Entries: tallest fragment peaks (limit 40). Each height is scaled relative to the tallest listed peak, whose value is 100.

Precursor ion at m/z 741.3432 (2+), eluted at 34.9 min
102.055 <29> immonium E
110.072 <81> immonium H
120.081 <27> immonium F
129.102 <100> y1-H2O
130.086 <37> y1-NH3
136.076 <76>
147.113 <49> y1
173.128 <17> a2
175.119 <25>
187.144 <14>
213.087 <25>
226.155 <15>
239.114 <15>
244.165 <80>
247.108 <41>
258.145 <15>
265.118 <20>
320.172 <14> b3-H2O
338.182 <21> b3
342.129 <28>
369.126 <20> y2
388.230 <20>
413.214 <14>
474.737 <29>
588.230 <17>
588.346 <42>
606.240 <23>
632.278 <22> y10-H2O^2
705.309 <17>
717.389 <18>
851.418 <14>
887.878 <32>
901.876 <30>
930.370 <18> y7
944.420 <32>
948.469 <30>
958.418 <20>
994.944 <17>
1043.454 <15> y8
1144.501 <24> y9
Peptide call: SLHTLFGDELC(cys)K
Reliability: 40%

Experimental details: Organisms in this study: Homo sapiens and Mycobacterium tuberculosis H37Rv. The sample: material: exhaled breath condensate; extract: total protein, trypsin digest. The digest was prepared with trypsin. Mass spectrometer used: Q Exactive HF-X.